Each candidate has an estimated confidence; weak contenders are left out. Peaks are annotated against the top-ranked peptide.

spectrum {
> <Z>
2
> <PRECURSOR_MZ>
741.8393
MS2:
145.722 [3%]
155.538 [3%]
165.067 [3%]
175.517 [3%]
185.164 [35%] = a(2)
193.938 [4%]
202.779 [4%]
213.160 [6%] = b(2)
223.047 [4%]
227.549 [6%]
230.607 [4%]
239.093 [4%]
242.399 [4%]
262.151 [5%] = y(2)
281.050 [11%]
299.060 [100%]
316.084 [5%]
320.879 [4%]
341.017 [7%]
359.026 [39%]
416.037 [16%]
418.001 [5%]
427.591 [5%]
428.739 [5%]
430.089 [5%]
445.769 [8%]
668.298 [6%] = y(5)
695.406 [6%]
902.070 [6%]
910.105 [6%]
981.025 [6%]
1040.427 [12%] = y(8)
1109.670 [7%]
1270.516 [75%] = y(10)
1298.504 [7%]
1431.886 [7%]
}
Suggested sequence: VITEDEQNYESR, 0.90
Modifications: none; Elemental formula: C61H95N17O26; Calculated mass: 1481.6634 Da; Intensity explained: 32%; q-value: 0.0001

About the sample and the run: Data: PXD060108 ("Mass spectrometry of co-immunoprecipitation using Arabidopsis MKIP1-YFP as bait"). Sample organism: Arabidopsis thaliana. The sample: strain: Col-0; extract: anti-YFP co-immunoprecipitate. Peptides were generated by digestion with trypsin. Data acquired on Q Exactive. Processing: isotope clusters collapsed and converted to charge 1; other peaks left as measured.